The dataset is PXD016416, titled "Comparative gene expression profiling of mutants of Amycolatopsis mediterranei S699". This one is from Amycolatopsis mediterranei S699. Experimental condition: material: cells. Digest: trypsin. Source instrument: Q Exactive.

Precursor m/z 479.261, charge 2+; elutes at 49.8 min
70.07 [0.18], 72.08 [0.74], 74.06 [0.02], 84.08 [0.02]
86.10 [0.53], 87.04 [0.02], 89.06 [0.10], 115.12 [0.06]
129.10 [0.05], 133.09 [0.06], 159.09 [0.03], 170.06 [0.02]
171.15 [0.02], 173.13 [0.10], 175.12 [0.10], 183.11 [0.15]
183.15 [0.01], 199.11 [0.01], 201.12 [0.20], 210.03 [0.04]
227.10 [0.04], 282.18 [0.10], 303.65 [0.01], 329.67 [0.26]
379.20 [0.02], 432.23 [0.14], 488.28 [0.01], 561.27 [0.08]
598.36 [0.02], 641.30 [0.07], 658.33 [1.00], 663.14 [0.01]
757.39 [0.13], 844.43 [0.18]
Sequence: ISVPEWAR, probability 0.99
Formula: C44H68N12O12
Explained intensity: 90%
Backbone bonds with an ion: 6 of 7
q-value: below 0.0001
Source protein: Peptide hydrolase (RAM_45445, A0A9R0P799)
Residues: 37-44
Protein's organism: Amycolatopsis mediterranei
Fragment ions: 175.12 -> y1, 432.23 -> y3, 561.27 -> y4, 658.33 -> y5, 329.67 -> y5²⁺, 757.39 -> y6, 379.20 -> y6²⁺, 844.43 -> y7, 201.12 -> b2, 641.30 -> y5-NH3, 183.11 -> b2-H2O, 282.18 -> b3-H2O, 173.13 -> a2, 199.11 -> int(PE-CO), 227.10 -> int(PE), 70.07 -> P immonium, 72.08 -> V immonium, 86.10 -> L/I immonium, 159.09 -> W immonium